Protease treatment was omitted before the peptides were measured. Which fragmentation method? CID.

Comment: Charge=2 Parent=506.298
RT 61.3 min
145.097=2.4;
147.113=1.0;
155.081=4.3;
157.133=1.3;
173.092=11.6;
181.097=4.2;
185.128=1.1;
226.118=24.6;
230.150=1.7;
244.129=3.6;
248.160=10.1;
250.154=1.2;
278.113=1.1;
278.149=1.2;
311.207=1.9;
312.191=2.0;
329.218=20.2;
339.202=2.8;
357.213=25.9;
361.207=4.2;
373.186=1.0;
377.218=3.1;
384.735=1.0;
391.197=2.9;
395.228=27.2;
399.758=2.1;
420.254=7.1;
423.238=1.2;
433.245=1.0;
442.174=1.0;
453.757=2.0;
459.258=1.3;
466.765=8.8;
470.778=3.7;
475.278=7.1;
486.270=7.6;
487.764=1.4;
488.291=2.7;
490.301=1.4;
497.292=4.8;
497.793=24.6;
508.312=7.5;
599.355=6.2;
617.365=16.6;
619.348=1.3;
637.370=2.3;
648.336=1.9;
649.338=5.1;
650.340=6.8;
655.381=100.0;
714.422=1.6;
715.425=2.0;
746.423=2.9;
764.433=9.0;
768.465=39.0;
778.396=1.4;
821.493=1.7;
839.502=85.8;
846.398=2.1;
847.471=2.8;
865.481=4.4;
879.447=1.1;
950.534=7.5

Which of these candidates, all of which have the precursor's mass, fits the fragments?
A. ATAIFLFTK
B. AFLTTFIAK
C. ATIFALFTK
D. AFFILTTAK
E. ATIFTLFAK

Answer: A
Looking at matched b and y ions, we get 16 for A, 4 for B, 12 for C, 3 for D and 7 for E.

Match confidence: near certain
Assigned peaks: 145.097 (a2); 147.113 (y1); 155.081 (b2-H2O); 157.133 (internal AI-CO); 173.092 (b2); 185.128 (internal AI); 226.118 (b3-H2O); 230.150 (y2-H2O); 244.129 (b3); 248.160 (y2); 329.218 (a4); 339.202 (b4-H2O); 357.213 (b4); 377.218 (y3-H2O); 384.735 (y6(2+)); 395.228 (y3); 420.254 (y7(2+)); 433.245 (internal TAIF); 470.778 (y8(2+)); 486.270 (b5-H2O); 490.301 (y4-H2O); 497.292 (precursor-H2O(2+)); 508.312 (y4); 599.355 (b6-H2O); 617.365 (b6); 637.370 (y5-H2O); 655.381 (y5); 746.423 (b7-H2O); 764.433 (b7); 768.465 (y6); 821.493 (y7-H2O); 839.502 (y7); 847.471 (b8-H2O); 865.481 (b8)